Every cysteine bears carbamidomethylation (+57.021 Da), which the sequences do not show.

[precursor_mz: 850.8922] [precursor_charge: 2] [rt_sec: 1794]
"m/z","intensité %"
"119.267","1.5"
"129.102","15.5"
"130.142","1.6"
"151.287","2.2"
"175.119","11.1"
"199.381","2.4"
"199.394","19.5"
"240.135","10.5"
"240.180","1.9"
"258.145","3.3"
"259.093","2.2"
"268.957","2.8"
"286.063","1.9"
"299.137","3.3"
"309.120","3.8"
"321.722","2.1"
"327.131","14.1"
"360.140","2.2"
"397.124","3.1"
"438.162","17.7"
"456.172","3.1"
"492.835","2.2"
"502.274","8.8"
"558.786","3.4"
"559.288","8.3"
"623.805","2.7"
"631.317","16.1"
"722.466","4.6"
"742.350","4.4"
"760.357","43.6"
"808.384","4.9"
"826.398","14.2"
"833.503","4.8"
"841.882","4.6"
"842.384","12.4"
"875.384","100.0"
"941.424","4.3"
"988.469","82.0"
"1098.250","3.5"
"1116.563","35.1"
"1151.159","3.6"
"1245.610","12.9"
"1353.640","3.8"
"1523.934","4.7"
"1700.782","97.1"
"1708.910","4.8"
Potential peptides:
  (pyro)-QNTEEKIDEENNVR [0.99]
Molecular formula: C68H109N21O30; Bonds covered: 9 of 13; Observed mass: 1699.770 Da; Stretches of unproven order: Q1-T3, N11-V13
Matched peaks: 875.384 y7+, 1700.782 precursor+, 988.469 y8+, 760.357 y6+, 1116.563 y9+, 438.162 b4-H2O+, 631.317 y5+, 826.398 b7+, 327.131 b3+, 1245.610 y10+, 842.384 precursor-NH3++, 175.119 y1+, 240.135 int(EK-H2O), 502.274 y4+, 808.384 b7-H2O+, 841.882 precursor-H2O++, 742.350 y6-H2O+, 941.424 b8+, 309.120 b3-H2O+, 558.786 y9++, 258.145 int(EK), 299.137 a3+, 456.172 b4+, 360.140 int(TEE), 259.093 int(EE)

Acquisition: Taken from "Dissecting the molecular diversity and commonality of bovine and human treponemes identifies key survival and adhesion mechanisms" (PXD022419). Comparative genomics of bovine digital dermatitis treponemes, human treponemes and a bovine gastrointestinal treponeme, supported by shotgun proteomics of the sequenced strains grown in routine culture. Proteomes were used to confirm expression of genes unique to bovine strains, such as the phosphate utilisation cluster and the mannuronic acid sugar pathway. Conditions of this sample: organism: Treponema phagedenis; material: cell pellet. Peptides were generated by digestion with trypsin. The experiment used Q Exactive as its mass spectrometer.